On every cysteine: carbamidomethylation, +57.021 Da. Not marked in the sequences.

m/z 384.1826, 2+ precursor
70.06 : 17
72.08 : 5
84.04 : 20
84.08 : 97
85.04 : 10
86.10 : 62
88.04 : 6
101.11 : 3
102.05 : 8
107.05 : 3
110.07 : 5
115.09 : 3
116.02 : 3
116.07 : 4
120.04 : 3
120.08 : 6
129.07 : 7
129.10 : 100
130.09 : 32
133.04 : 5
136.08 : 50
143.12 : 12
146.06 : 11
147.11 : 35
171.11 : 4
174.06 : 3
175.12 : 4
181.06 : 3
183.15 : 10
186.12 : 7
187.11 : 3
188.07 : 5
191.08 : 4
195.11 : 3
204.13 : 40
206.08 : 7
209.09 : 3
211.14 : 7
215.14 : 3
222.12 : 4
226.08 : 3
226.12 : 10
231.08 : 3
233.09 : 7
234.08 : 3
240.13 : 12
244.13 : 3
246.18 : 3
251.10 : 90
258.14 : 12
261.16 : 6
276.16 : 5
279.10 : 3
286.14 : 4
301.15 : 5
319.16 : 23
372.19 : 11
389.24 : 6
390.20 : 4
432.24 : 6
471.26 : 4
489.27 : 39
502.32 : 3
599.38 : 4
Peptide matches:
1. DYGLDGK (99%)
PTMs: none; Chemical formula: C33H50N8O13; Theoretical neutral mass: 766.3497 Da; Bond coverage: 5 of 6; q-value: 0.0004; Protein match: Uncharacterized protein (KIW84_046320, A0A9D4XL04); Residues: 466-472; Species: Pisum sativum; Measured neutral mass: 766.351 Da; Order not fixed by the main ion series: D1-Y2
Matched peaks: imm K-NH3 = 84.08, imm L/I = 86.10, a1 = 88.04, imm K = 101.11, y1-H2O = 129.10, y1-NH3 = 130.09, imm Y = 136.08, internal GL-CO = 143.12, y1 = 147.11, internal GL = 171.11, y2-H2O = 186.12, y2-NH3 = 187.11, y2 = 204.13, a2 = 251.10, b2 = 279.10, internal GLD = 286.14, y3-H2O = 301.15, y3 = 319.16, y4 = 432.24, y5-H2O = 471.26, y5 = 489.27

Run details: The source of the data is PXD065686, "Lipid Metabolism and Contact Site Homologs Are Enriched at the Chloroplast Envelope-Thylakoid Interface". Sample organism: Lathyrus oleraceus. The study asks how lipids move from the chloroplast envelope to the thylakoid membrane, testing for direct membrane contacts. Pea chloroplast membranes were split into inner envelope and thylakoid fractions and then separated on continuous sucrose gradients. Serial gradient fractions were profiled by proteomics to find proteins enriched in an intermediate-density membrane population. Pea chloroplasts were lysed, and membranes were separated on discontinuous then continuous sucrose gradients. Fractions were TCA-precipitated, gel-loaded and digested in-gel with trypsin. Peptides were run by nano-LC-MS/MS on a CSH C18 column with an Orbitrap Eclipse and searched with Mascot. The sample: material: chloroplast membrane fraction; extract: sucrose gradient membrane fraction, in-gel tryptic digest. Peptides were generated by digestion with trypsin. MS used: Orbitrap Eclipse.